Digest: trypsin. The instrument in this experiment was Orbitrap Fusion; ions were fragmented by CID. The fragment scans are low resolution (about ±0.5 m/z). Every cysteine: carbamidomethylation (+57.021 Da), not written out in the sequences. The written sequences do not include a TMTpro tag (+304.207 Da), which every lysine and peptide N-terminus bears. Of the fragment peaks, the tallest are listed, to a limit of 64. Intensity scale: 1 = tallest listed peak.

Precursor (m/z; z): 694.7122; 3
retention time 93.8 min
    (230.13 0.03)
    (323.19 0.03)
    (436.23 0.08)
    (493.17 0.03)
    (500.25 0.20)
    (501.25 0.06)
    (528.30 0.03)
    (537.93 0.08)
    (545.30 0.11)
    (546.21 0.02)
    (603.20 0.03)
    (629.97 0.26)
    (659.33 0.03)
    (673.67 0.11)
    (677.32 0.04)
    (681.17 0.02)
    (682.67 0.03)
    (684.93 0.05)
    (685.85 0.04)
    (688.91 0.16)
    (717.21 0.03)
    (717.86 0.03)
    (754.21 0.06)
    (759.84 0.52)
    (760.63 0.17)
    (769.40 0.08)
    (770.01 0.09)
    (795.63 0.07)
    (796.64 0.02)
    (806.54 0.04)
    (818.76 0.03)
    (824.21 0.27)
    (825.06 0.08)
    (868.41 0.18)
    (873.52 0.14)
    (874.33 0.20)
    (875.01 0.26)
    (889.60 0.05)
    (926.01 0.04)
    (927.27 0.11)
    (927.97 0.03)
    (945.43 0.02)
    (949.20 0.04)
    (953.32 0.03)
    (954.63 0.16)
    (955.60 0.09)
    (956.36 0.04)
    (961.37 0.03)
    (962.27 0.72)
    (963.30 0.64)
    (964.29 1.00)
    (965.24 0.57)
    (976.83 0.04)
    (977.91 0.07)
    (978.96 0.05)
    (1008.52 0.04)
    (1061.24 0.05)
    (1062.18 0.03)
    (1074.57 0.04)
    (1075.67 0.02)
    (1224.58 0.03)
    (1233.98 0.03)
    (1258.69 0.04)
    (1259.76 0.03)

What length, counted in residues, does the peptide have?
Its length is 14 residues.

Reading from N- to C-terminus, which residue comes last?
Arginine (R).

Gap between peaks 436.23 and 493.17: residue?
The residue mass of glycine (G) is 57.02, which matches the gap of 56.94.

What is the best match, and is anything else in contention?
* MGPSFPSPKPGSER 0.99

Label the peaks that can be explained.
mz,ion
545.30,y5
1074.57,y7
537.93,y7++
1258.69,y9
629.97,y9++
795.63,y12++
824.21,y13++
436.23,b1
493.17,b2
677.32,b4
1008.52,b7
769.40,b9++
954.63,b13++
528.30,y5-NH3
659.33,b4-H2O
688.91,precursor-H2O+++
546.21,y5 isotope
1075.67,y7 isotope
1259.76,y9 isotope

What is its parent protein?
Nectin-2 (NECTIN2, Q92692), residues 89 to 102.